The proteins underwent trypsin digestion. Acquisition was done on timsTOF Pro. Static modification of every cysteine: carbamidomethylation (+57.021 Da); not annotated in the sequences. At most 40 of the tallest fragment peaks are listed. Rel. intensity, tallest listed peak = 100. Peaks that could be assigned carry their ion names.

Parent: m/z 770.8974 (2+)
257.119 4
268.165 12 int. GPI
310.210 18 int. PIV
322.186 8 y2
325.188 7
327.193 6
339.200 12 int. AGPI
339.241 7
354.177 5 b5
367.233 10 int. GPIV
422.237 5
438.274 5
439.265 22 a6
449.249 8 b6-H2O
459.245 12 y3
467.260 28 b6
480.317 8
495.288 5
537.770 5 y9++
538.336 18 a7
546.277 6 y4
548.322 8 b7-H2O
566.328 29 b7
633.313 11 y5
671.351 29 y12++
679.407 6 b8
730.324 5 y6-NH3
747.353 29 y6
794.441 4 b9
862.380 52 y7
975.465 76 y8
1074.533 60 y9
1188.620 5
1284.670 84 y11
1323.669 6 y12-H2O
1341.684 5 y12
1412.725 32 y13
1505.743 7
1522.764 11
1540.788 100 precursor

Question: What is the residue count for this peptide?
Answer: It has 15 residues.

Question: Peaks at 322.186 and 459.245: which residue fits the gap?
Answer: Measured gap 137.059 versus residue mass 137.059: a match to histidine (H).

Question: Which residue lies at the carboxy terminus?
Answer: Arginine, symbol R.

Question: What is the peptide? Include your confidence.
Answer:
- GAAGPIVIDNSSHFR	0.99

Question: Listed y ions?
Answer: y2, y3, y4, y5, y6, y7, y8, y9, y11, y12 and y13.